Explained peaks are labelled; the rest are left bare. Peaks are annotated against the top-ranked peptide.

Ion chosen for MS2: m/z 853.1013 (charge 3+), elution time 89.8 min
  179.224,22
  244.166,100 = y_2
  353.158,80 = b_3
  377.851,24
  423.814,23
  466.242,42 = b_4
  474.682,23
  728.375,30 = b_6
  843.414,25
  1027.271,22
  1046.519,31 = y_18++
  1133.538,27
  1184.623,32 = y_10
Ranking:
* TNHIYVSSDDIKETGYTYILPK (0.60)

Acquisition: The sample under study is from Mus musculus. The digest was prepared with trypsin. Instrument: Orbitrap Exploris 480; fragmentation: HCD.